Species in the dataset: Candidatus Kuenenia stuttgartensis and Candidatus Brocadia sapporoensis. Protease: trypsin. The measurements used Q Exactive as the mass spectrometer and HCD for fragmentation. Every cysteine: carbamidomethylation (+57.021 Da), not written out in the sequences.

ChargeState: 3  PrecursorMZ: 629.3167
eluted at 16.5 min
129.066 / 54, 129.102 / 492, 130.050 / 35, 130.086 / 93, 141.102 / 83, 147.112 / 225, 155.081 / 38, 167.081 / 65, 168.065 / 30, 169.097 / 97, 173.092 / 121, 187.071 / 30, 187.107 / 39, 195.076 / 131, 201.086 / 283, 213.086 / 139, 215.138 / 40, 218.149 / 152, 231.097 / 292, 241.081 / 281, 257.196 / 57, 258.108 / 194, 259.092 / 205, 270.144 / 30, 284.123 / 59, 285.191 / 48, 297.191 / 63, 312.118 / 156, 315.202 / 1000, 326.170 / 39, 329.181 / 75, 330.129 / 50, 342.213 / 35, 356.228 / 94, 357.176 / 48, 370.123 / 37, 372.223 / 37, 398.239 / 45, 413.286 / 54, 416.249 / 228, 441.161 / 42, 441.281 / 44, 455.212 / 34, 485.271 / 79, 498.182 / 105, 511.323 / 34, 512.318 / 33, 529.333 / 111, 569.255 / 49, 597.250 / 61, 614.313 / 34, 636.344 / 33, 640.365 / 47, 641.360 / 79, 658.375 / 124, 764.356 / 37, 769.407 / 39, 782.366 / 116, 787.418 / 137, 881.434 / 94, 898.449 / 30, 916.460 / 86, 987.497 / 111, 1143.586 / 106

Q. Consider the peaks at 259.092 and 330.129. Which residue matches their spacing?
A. Measured gap 71.037 versus residue mass 71.037: a match to alanine (A).

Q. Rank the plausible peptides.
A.
- EEAEGVKGVAEEELTPAK, 0.99

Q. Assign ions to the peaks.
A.
147.112,y1
218.149,y2
315.202,y3
416.249,y4
529.333,y5
658.375,y6
787.418,y7
916.460,y8
987.497,y9
1143.586,y11
636.344,y12(2+)
259.092,b2
330.129,b3
129.102,y1-H2O
130.086,y1-NH3
297.191,y3-H2O
398.239,y4-H2O
511.323,y5-H2O
640.365,y6-H2O
769.407,y7-H2O
898.449,y8-H2O
241.081,b2-H2O
312.118,b3-H2O
441.161,b4-H2O
498.182,b5-H2O
597.250,b6-H2O
782.366,b8-H2O
881.434,b9-H2O
231.097,a2
141.102,internal PA-CO
169.097,internal PA
173.092,internal EA-CO
187.071,internal EG
201.086,internal EA
215.138,internal LT
258.108,internal AEG
270.144,internal TPA
285.191,internal GVK
342.213,internal GVKG
356.228,internal KGVA
357.176,internal AEGV

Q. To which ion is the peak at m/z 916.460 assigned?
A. m/z 916.460 = y8; the last 8 residues (EEELTPAK), charge 1+.

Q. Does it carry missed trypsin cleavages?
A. missed=1; after K7.

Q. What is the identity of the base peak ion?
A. At m/z 315.202: y3, corresponding to the last 3 residues (PAK), charge 1+.